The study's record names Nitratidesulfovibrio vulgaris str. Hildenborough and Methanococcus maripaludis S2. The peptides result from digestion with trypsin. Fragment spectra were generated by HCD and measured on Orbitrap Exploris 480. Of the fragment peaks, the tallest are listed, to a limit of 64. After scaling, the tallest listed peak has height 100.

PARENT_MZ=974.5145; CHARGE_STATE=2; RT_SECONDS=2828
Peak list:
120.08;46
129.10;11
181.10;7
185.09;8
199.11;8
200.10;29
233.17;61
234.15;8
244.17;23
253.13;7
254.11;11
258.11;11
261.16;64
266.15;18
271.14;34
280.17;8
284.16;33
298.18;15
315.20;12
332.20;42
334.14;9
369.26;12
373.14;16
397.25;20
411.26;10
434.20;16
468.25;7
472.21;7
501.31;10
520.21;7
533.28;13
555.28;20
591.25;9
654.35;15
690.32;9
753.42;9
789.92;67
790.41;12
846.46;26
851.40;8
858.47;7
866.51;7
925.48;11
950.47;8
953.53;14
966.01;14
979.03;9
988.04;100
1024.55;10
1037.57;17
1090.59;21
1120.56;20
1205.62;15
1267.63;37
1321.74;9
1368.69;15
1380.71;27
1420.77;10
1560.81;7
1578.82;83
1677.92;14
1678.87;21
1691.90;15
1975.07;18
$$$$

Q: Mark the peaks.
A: 120.08 -> Imm-F; 129.10 -> y1-H2O; 200.10 -> b2; 244.17 -> y2; 253.13 -> b3-H2O; 254.11 -> b3-NH3; 271.14 -> b3; 298.18 -> y3-NH3; 315.20 -> y3; 397.25 -> y4-NH3; 411.26 -> internal PTVI; 501.31 -> y5; 1120.56 -> y10; 1267.63 -> y11; 1380.71 -> y12

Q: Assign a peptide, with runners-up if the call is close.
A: QAAPTVIFFDEIDSVAPK
Match confidence: almost certain

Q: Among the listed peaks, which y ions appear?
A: y2, y3, y5, y10, y11 and y12.